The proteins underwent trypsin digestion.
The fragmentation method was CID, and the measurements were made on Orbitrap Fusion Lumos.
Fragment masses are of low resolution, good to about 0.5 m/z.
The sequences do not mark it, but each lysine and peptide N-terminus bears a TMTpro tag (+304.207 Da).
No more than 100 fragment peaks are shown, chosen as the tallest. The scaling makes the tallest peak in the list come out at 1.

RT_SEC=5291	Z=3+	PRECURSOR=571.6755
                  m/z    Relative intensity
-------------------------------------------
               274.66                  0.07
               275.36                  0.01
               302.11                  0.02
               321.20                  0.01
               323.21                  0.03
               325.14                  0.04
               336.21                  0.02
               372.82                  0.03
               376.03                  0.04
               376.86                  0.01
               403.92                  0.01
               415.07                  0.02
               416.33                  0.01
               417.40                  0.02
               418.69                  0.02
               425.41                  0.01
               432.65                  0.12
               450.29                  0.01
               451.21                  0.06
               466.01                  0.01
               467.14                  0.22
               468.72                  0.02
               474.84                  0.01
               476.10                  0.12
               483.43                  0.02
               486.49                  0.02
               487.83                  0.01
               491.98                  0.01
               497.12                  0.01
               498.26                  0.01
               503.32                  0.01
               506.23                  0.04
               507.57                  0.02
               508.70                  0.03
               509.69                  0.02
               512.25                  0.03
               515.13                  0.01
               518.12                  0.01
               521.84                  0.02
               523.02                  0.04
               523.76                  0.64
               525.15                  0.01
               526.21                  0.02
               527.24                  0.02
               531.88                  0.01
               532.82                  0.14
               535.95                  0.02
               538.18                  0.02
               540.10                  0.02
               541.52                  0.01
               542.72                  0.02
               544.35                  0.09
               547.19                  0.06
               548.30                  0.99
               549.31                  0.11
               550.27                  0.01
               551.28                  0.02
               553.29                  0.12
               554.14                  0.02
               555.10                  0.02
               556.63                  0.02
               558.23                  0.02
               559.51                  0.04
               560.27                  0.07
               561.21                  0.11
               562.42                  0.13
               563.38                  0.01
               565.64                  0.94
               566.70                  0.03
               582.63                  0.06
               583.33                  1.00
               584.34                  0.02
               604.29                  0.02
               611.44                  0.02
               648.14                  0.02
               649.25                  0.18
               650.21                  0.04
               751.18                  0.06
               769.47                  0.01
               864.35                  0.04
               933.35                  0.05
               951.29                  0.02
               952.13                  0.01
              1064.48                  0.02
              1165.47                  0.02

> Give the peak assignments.
y1+ +K 451.21
y2+ +P 548.30
y2++ 274.66
y3+ +T 649.25
y3++ 325.14
b4+ 751.18
b5+ +I 864.35
b5++ 432.65
b6++ +S 476.10
b7++ +L 532.82
b8++ +T 583.33
b6-H2O+ 933.35
b6-H2O++ 467.14
b7-H2O++ 523.76
precursor-H2O+++ 565.64
y2+ iso1 549.31
y3+ iso1 650.21

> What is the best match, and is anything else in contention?
DALM(+15.99)ISLTPK, 0.99

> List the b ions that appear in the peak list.
b4, b5, b6, b7 and b8.